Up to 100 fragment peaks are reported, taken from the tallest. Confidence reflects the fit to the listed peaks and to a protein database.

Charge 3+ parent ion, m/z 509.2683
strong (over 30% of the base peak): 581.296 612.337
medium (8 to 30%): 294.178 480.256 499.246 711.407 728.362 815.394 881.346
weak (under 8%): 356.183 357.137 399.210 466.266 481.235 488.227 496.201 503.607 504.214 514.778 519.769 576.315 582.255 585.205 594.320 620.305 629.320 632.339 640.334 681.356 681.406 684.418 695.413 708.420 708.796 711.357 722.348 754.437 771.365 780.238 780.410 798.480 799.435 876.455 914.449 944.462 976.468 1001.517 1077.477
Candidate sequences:
- KPDGTLVSFTADFK (90%)
PTMs: none | Mass error: +0.4 ppm | Matched intensity: 65% | Bond coverage: 6 of 13 | Organism: Homo sapiens | Measured neutral mass: 1524.783 Da | Stretches of unproven order: K1-T5, T10-D12, F13-K14
Fragment annotation: 294.18 -> y2 | 581.30 -> y5 | 728.36 -> y6 | 815.39 -> y7 | 914.45 -> y8 | 499.25 -> b5 | 612.34 -> b6 | 711.41 -> b7 | 481.24 -> b5-H2O | 594.32 -> b6-H2O | 780.41 -> b8-H2O | 514.78 -> b10-H2O++

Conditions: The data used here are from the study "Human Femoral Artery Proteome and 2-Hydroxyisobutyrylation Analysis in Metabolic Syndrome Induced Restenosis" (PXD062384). Species: Homo sapiens. Cleavage enzyme: trypsin. Instrument of acquisition: timsTOF Pro. Fragment peaks have been charge-reduced to 1+ wherever their charge could be determined.